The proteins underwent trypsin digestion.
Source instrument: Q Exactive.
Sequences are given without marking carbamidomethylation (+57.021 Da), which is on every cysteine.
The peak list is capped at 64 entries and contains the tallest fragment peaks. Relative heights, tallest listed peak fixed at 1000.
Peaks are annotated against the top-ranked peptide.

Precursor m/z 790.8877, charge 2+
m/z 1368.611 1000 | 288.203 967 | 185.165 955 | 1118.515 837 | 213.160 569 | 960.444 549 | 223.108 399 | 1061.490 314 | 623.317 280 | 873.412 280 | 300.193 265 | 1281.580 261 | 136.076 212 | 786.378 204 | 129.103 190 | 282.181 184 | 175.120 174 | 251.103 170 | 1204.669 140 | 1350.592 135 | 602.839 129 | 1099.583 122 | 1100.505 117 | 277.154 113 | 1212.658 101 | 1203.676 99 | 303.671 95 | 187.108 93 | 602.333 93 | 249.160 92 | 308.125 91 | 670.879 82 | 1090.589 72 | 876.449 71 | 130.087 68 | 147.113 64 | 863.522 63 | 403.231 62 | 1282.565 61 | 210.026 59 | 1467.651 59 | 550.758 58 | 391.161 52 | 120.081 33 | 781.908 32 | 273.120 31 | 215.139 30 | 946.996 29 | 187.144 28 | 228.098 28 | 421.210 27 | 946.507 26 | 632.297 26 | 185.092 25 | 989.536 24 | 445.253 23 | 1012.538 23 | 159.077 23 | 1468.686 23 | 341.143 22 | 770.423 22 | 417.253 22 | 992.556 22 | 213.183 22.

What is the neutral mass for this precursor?
1579.761 Da, calculated as (m/z − 1.00728) × 2.

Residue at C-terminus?
The residue is arginine (R).

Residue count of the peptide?
It contains 14 residues.

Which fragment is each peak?
y1 +R 175.120, y2 +I 288.203, y3 +D 403.231, y5 +GY 623.317, y6 +Y 786.378, y7 +S 873.412, y8 +S 960.444, y9 +T 1061.490, y10 +G 1118.515, y11 +Y 1281.580, y12 +S 1368.611, b2 +IV 213.160, b3 +S 300.193, y10-H2O 1100.505, y10-H2O++ 550.758, y12-H2O 1350.592, b3-H2O 282.181, a2 185.165, internal GT 159.077, internal VS 187.108, internal SY-CO 223.108, internal SY 251.103, internal SYG 308.125, imm Y 136.076

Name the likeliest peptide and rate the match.
IVSYGTSSYGYDIR, 99%